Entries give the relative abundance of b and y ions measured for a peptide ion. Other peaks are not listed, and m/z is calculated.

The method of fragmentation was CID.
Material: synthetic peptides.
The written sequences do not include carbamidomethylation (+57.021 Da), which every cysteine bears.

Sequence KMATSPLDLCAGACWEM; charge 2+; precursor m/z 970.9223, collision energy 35
279.101: 0.73 y2
331.180: 2.11 b3
432.228: 12.30 b4
465.180: 14.59 y3
479.257: 2.60 b9(2+)
519.260: 27.47 b5
559.273: 2.19 b10(2+)
616.312: 11.19 b6
623.302: 8.09 b12(2+)
625.211: 30.79 y4
696.248: 16.74 y5
729.396: 51.03 b7
738.836: 15.86 b14(2+)
753.269: 28.49 y6
824.307: 52.54 y7
831.875: 40.70 b15(2+)
844.423: 71.83 b8
896.397: 100.00 b16(2+)
957.507: 68.55 b9
984.337: 29.10 y8
1097.421: 43.58 y9
1117.538: 41.19 b10
1188.575: 61.96 b11
1212.448: 16.71 y10
1245.597: 18.69 b12
1316.634: 70.95 b13
1325.532: 7.10 y11
1422.585: 48.36 y12
1476.664: 41.11 b14
1509.617: 21.00 y13
1610.665: 6.19 y14
1662.744: 15.70 b15
1681.702: 8.44 y15
1791.786: 0.70 b16

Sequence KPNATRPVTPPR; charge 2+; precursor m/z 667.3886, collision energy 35
226.155: 10.38 b2
272.172: 8.59 y2
333.700: 0.65 y6(2+)
334.696: 1.41 b6(2+)
340.198: 5.44 b3
369.224: 60.69 y3
383.222: 8.78 b7(2+)
411.235: 7.57 b4
462.275: 5.16 y8(2+)
470.272: 11.09 y4
483.280: 6.81 b9(2+)
512.283: 6.40 b5
554.815: 29.64 y10(2+)
569.341: 4.75 y5
603.341: 100.00 y11(2+)
668.384: 0.91 b6
765.437: 1.39 b7
822.494: 11.66 y7
864.505: 14.69 b8
923.542: 14.79 y8
965.553: 33.25 b9
994.579: 6.49 y9
1062.605: 2.68 b10
1108.622: 7.23 y10
1159.658: 12.19 b11
1205.675: 2.36 y11

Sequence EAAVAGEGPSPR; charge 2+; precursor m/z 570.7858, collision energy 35
175.119: 0.88 y1
201.087: 2.74 b2
272.124: 24.43 b3
272.172: 24.43 y2
321.664: 0.09 y6(2+)
350.175: 0.10 y7(2+)
359.204: 1.49 y3
371.193: 17.43 b4
385.693: 1.06 y8(2+)
435.227: 7.63 y9(2+)
442.230: 21.50 b5
456.257: 23.61 y4
470.746: 10.24 y10(2+)
499.251: 5.39 b6
506.265: 1.32 y11(2+)
513.278: 56.45 y5
628.294: 14.77 b7
642.321: 12.45 y6
685.315: 8.58 b8
699.342: 84.67 y7
770.379: 100.00 y8
782.368: 0.62 b9
869.400: 20.91 b10
869.448: 20.91 y9
940.485: 7.23 y10
966.453: 0.31 b11
1011.522: 0.08 y11

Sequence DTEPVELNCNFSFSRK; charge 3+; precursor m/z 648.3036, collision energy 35
217.082: 1.24 b2
269.161: 0.01 y4(2+)
303.214: 0.02 y2
312.677: 0.06 y5(2+)
346.124: 2.72 b3
386.211: 0.06 y6(2+)
390.246: 0.03 y3
443.177: 0.21 b4
443.233: 0.21 y7(2+)
523.248: 0.39 y8(2+)
537.314: 0.08 y4
542.246: 0.40 b5
580.269: 2.94 y9(2+)
636.811: 5.61 y10(2+)
671.288: 0.38 b6
701.333: 5.13 y11(2+)
771.415: 0.03 y6
784.372: 0.25 b7
799.393: 100.00 y13(2+)
863.914: 21.01 y14(2+)
885.458: 0.03 y7
898.899: 0.04 b15(2+)
914.438: 0.08 y15(2+)
1045.488: 0.05 y8
1058.446: 0.01 b9
1159.531: 0.01 y9
1406.589: 0.01 b12

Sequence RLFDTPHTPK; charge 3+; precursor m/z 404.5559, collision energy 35
147.113: 4.87 y1
173.110: 0.31 y3(2+)
209.134: 0.39 b3(2+)
241.640: 24.85 y4(2+)
244.166: 5.07 y2
266.648: 0.66 b4(2+)
270.192: 5.52 b2
290.166: 33.37 y5(2+)
317.171: 3.41 b5(2+)
340.690: 73.73 y6(2+)
345.213: 10.58 y3
365.698: 0.54 b6(2+)
417.261: 5.34 b3
434.227: 9.70 b7(2+)
471.738: 1.10 y8(2+)
482.272: 11.66 y4
484.751: 11.50 b8(2+)
528.280: 1.86 y9(2+)
532.288: 100.00 b4
533.277: 53.66 b9(2+)
579.325: 20.81 y5
633.336: 18.98 b5
680.373: 1.11 y6
730.388: 0.75 b6
795.400: 0.60 y7
867.447: 0.33 b7
942.468: 0.60 y8
968.495: 0.17 b8